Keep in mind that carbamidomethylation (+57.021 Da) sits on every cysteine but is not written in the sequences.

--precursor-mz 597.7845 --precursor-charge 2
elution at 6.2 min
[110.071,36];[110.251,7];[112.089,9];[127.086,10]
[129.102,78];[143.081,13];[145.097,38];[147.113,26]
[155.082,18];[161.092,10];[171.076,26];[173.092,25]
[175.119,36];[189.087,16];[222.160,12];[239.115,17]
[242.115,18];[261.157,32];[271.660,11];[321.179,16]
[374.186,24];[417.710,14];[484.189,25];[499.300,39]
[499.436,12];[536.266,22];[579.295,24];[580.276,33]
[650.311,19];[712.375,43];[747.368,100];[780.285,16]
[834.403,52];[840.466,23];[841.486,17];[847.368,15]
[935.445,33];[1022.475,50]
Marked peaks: 747.37: y7, 129.10: y1-H2O, 834.40: y8, 1022.48: y10, 145.10: a2, 935.45: y9, 171.08: internal-TS-H2O, 147.11: y1, 173.09: b2, 374.19: y7++, 536.27: y5, 650.31: y6, 155.08: b2-H2O, 242.12: b3-H2O, 189.09: internal-TS, 321.18: y3, 161.09: internal-TS-CO
Candidate: ATSTSPNSQSSK (99%)
PTMs: none
Formula: C46H79N15O22
Error: +1.7 ppm
Intensity explained: 56%
Backbone bonds with an ion: 8 of 11
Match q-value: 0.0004
Observed mass: 1193.554 Da
Order not fixed by the main ion series: A1-T2, S8-Q9

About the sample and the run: Organism of origin: Homo sapiens. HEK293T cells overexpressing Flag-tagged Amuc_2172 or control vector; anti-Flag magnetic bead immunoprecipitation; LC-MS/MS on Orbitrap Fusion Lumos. Sample details: strain: HEK293T; material: cells; genotype: overexpression of Flag-tagged Amuc_2172; treatment: bait: Flag-Amuc_2172; extract: anti-Flag immunoprecipitation. Proteins were cut into peptides with trypsin. The instrument was Orbitrap Fusion Lumos, and the fragmentation method was HCD.